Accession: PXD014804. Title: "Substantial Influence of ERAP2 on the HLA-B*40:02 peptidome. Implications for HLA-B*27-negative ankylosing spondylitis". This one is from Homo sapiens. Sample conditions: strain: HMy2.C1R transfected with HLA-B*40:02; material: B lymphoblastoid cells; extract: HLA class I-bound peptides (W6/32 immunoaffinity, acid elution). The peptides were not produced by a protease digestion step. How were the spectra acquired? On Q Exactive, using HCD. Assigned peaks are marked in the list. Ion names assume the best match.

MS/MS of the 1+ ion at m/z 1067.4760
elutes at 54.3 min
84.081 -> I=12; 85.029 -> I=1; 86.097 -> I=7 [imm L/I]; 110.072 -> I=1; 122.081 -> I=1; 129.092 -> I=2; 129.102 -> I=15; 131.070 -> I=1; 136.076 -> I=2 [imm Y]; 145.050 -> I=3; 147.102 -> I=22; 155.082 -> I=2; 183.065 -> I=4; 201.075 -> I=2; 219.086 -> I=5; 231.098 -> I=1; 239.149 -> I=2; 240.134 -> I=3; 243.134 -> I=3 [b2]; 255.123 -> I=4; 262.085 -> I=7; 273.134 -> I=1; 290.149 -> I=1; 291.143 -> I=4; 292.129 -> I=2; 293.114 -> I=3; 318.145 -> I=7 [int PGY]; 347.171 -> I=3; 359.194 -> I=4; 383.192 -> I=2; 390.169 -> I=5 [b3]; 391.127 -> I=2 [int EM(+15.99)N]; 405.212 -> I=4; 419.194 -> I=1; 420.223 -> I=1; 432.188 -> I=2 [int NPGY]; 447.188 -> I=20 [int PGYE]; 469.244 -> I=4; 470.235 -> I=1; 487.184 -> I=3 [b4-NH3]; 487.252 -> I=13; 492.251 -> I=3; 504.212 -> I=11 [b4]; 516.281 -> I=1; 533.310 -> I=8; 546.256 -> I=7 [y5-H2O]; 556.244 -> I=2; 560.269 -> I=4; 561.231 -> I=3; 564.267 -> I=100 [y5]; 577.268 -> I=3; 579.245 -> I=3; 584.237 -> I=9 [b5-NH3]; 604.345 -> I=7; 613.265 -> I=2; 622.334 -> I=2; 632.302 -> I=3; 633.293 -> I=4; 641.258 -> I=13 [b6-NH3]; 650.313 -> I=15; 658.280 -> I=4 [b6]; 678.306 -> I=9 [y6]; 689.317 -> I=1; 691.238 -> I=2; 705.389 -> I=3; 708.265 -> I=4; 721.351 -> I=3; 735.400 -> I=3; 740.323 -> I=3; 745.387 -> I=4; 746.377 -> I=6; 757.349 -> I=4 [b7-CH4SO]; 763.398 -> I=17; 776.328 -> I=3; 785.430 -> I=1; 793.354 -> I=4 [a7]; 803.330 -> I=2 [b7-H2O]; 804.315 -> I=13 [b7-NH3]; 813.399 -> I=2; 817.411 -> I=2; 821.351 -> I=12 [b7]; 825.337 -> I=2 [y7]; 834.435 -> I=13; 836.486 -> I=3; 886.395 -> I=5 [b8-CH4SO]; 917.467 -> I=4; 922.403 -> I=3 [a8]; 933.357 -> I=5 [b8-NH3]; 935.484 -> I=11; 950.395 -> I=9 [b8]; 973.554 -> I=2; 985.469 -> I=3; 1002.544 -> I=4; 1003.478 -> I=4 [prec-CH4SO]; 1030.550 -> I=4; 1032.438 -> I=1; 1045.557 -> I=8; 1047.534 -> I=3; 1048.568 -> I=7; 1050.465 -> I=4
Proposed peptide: LEM(+15.99)NPGYEV
Match confidence: very high, 99%
Molecular formula: C46H70N10O17S | Precursor mass error: +4.3 ppm | Intensity explained: 46% | Cleavages seen: 6 of 8 | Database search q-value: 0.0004 | Measured neutral mass: 1066.469 Da